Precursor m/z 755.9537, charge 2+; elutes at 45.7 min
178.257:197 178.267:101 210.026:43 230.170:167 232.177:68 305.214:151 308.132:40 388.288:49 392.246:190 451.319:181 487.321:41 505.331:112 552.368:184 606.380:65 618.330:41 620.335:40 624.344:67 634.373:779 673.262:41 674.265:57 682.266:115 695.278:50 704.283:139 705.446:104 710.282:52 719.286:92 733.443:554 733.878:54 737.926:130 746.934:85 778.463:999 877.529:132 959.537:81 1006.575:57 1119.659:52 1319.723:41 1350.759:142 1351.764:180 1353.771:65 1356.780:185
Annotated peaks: y1+ (451.319); y2+ (552.368); y4+ (778.463); y5+ (877.529); y6+ (1006.575); y7+ (1119.659); b1+ (392.246); b2+ (505.331); b3+ (634.373); b4+ (733.443); b6+ (959.537); b2-H2O+ (487.321); a3+ (606.380); a4+ (705.446); whole tag (305.214)
Peptide call: [TMTpro]-SIEVPETK[TMTpro]
Match probability: 99%
Mods: a TMTpro tag on the N-terminus and a TMTpro tag on K8
Chemical formula: C55[13C]14H117N11[15N]4O21
Matched intensity: 62%
Cleavages seen: 6 of 7
Protein match: Titin (Ttn, A2ASS6)
Organism: Mus musculus

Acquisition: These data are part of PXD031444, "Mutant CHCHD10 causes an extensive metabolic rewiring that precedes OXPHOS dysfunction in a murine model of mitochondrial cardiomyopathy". The analysed material came from Mus musculus. Experimental condition: material: heart. Peptides were generated by digestion with trypsin. Fragmentation by HCD; spectra measured on Orbitrap Fusion Lumos.